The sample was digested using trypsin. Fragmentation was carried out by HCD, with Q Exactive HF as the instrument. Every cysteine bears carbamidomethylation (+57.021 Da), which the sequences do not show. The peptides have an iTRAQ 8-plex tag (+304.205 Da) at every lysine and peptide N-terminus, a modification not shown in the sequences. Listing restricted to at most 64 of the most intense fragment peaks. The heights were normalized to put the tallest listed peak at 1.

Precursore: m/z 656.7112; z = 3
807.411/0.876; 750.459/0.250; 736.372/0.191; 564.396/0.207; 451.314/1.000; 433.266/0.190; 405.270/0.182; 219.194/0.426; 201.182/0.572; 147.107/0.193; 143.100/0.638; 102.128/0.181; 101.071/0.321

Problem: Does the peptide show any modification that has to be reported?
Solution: No.

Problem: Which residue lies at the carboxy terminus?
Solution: K, lysine.

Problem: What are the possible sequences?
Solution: QSESAIQGLADIK
Confidence in the match: 0.99

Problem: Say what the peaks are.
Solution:
101.07,imm. Q
405.27,a1
433.27,b1
451.31,y1
564.40,y2
736.37,b4
750.46,y4
807.41,b5

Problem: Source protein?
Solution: Ejaculatory bulb-specific protein 1 (Ebp, Q9U6L5), residues 28 to 40.